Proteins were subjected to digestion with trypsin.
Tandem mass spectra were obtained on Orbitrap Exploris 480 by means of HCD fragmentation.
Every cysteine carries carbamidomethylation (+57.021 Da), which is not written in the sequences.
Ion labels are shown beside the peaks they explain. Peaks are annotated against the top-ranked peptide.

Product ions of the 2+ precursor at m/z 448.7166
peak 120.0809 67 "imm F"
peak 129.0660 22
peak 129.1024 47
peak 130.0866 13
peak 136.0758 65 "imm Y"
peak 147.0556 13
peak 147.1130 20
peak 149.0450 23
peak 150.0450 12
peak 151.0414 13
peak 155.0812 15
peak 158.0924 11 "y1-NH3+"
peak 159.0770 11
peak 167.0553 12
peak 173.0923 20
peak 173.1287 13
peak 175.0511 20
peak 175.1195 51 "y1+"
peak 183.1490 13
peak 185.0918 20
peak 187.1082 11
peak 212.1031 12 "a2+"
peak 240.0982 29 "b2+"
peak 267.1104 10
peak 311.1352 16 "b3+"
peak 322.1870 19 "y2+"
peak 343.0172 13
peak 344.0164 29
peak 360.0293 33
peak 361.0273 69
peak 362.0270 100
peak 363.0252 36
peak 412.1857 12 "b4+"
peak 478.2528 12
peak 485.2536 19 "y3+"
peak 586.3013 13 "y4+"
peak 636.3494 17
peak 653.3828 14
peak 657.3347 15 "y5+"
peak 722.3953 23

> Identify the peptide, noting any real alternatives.
[Gln->pyro-Glu]-QQATYFR 99%

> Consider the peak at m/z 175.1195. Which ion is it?
You are looking at y1+ at m/z 175.1195, which corresponds to the last residue (R), charge 1+.

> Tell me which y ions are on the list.
y1, y2, y3, y4 and y5.

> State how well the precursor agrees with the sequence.
Compared with the calculated m/z (448.7167), the error amounts to -0.2 ppm.

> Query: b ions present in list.
b2, b3 and b4.